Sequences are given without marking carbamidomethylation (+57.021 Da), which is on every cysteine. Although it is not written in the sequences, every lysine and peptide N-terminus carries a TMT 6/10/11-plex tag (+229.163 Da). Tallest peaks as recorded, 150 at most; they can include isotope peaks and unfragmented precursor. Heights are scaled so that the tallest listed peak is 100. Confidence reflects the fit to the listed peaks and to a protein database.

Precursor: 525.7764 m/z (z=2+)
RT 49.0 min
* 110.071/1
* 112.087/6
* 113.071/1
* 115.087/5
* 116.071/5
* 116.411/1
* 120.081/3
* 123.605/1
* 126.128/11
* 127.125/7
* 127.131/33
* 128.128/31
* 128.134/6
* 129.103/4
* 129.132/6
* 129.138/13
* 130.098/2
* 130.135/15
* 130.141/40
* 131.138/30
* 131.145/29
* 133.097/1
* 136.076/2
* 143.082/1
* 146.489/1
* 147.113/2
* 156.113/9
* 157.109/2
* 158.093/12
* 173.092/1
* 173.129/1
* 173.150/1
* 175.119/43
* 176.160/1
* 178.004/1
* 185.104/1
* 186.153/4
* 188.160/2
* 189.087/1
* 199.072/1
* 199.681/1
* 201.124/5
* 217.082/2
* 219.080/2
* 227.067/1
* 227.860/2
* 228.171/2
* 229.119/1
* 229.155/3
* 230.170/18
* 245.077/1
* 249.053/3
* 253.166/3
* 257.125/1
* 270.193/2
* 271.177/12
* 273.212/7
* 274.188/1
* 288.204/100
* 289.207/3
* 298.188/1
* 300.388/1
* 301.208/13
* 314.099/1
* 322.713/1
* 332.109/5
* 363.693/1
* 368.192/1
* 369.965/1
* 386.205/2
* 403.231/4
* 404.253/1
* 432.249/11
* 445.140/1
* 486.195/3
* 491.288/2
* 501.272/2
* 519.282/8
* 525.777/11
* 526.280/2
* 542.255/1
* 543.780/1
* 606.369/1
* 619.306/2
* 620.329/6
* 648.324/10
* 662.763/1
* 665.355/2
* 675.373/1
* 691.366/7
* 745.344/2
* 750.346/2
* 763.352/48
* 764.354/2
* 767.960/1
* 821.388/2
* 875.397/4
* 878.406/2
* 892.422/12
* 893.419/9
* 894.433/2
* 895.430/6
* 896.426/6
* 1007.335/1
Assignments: 288.204 = y2, 763.352 = b5, 175.119 = y1, 130.141 = reporter, 127.131 = reporter, 128.128 = reporter, 131.138 = reporter, 131.145 = reporter, 230.170 = cleaved tag, 130.135 = reporter, 301.208 = b1, 129.138 = reporter, 158.093 = y1-17, 271.177 = y2-17, 432.249 = b2, 126.128 = reporter, 525.777 = precursor^2+, 648.324 = b4, 519.282 = b3, 127.125 = reporter, 273.212 = a1, 128.134 = reporter, 129.132 = reporter, 620.329 = a4, 112.087 = immonium R-17, 332.109 = int(SED), 201.124 = int(DL-28), 403.231 = y3, 289.207 = y2 iso1, 750.346 = y6, 619.306 = y5, 219.080 = int(MS), 491.288 = a3, 386.205 = y3-17, 764.354 = b5 iso1, 526.280 = precursor^2+ iso1, 501.272 = b3-18, 157.109 = y1-18, 745.344 = b5-18, 270.193 = y2-18, 217.082 = int(SE), 199.072 = int(SE-18), 245.077 = int(ED), 404.253 = a2, 229.119 = int(DL), 314.099 = int(SED-18), 189.087 = int(SE-28), 227.067 = int(ED-18)
Candidate: AMSEDLR
Assignment confidence: 0.99
Alternatives: none close
Precursor mass error: +0.4 ppm | Backbone bonds with an ion: 6 of 6 | Order not shown by the fragments: none

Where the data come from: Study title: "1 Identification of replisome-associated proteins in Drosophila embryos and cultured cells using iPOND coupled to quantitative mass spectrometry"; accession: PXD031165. The sample material stems from Drosophila melanogaster. Sample details: extract: iPOND streptavidin pull-down of EdU-labelled nascent chromatin; multiplexed conditions: EdU pulse and thymidine chase replicates. Proteolysis was carried out with trypsin. Fragmentation was carried out by HCD.